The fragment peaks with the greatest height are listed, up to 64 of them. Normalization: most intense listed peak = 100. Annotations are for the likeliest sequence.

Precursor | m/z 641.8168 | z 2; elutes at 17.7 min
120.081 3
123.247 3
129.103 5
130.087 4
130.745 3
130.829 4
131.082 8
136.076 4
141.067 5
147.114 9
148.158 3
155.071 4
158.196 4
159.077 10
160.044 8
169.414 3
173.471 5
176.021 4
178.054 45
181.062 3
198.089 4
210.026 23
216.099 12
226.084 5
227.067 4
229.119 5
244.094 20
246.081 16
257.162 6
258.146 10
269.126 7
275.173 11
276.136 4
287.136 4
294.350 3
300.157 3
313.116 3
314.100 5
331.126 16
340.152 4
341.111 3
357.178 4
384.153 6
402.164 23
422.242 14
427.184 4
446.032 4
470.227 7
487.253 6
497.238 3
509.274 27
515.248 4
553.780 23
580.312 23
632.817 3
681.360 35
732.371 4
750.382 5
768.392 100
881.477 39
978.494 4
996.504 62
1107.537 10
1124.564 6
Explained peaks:
120.081	Imm-F
129.103	y1-H2O
130.087	y1-NH3
131.082	a2
141.067	b2-H2O
147.114	y1
159.077	b2
198.089	int. SQ-H2O
216.099	int. SQ
229.119	int. DL
244.094	int. QD
257.162	y2-H2O
258.146	y2-NH3
269.126	b3-H2O
275.173	y2
276.136	int. FQ
287.136	b3
313.116	int. SQD-H2O
331.126	int. SQD
357.178	int. QDL
384.153	b4-H2O
402.164	b4
422.242	y3
487.253	a5
497.238	b5-H2O
509.274	y4
515.248	b5
553.780	y10-H2O++
580.312	y5
632.817	precursor-H2O++
681.360	y6
750.382	y7-H2O
768.392	y7
881.477	y8
978.494	y9-H2O
996.504	y9
1107.537	y10-NH3
1124.564	y10
Interpretation: ASQDLSTASFQK
ID confidence: confident, 99%
Mods: none | Elemental formula: C54H87N15O21 | Calculated mass: 1281.6201 Da | Error: -0.8 ppm | Matched intensity: 75% | From protein: DUF2281 domain-containing protein (KsCSTR_00380, Q1PVA0) | Residues: 41-52 | Neutral mass: 1281.619 Da

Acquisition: The sample is from Candidatus Kuenenia stuttgartensis. Sample conditions: run type: fraction series; strain: CSTR1; material: cell extract; extract: size exclusion fraction F18 (0.5 mL); fraction: F18. The proteins underwent trypsin digestion. The measurements used Orbitrap Fusion as the mass spectrometer and HCD for fragmentation.